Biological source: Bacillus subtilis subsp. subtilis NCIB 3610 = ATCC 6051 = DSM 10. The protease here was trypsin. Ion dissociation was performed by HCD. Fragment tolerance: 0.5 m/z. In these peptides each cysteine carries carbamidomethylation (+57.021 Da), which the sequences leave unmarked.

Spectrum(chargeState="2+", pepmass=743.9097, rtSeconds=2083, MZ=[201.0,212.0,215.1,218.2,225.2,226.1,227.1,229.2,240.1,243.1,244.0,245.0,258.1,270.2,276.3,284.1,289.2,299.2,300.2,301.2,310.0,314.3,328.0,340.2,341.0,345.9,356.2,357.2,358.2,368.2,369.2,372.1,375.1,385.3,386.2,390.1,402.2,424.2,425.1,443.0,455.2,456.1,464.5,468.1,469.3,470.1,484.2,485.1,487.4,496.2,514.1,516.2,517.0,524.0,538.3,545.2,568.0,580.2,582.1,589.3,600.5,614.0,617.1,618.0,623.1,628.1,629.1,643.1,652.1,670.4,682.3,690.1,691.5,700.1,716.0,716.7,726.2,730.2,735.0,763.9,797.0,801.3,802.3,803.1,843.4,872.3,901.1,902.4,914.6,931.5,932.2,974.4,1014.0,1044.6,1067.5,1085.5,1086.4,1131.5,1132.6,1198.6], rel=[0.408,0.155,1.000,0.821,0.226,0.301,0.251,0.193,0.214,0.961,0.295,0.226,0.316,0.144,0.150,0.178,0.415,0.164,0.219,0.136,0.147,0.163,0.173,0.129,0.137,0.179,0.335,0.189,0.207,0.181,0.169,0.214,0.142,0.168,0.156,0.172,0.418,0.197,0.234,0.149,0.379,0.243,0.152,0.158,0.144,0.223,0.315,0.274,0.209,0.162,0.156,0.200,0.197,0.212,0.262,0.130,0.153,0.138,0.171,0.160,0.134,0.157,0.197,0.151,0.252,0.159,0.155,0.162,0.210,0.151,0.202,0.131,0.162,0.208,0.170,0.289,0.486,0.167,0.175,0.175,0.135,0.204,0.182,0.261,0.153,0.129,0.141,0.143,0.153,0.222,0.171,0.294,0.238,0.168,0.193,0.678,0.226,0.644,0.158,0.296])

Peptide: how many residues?
13 residues in total.

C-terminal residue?
Lysine, symbol K.

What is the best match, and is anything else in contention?
ELISIEREDIAAK [secure]

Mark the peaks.
a(2) 215.1
b(2) 243.1
y(2) 218.2
b(9) 1085.5
y(10) 1131.5
y(4) 402.2
y(3) 289.2
b(3) 356.2
b(10) 1198.6
b(5)-18 538.3
b(4)-18 425.1
b(2)-18 225.2
b(9)+i 1086.4
y(8) 931.5
b(9)-18 1067.5
prec-18^2 735.0
y(9) 1044.6
y(10)+i 1132.6
b(4) 443.0

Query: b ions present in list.
b2, b3, b4, b9 and b10.

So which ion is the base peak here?
The ion observed at m/z 215.1 is a(2). It represents the first 2 residues (EL), charge 1+, minus CO.

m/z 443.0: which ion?
That's b(4) at m/z 443.0, in other words the first 4 residues (ELIS), charge 1+.

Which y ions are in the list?
y2, y3, y4, y8, y9 and y10.